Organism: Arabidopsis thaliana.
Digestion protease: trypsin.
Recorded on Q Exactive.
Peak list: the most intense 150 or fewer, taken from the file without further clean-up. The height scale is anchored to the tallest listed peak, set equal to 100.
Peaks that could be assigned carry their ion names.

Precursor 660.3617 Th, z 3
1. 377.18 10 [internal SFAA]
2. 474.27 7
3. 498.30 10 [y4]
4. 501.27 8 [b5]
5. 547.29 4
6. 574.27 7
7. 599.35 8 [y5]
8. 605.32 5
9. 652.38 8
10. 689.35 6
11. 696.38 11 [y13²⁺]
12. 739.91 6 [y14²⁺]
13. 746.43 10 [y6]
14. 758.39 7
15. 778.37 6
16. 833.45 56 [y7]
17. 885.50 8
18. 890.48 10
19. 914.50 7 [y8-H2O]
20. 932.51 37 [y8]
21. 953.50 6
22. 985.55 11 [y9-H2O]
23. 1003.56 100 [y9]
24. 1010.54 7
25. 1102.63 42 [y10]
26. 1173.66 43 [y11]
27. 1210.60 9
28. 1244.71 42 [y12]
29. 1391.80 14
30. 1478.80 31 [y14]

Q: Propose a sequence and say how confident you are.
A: VTSNVSFAAVAVSFTHTIK [very high, 99%]

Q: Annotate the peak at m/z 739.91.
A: The ion y14²⁺ gives the peak at m/z 739.91; it corresponds to the last 14 residues (SFAAVAVSFTHTIK), charge 2+.

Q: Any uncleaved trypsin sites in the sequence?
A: There are none.

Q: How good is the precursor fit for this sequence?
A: Taking 660.3581 as the calculated m/z, the error equals +5.5 ppm.

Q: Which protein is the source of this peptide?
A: Triose phosphate/phosphate translocator TPT, chloroplastic (TPT, Q9ZSR7), residues 185 to 203; number of other genes with the same peptide: 3.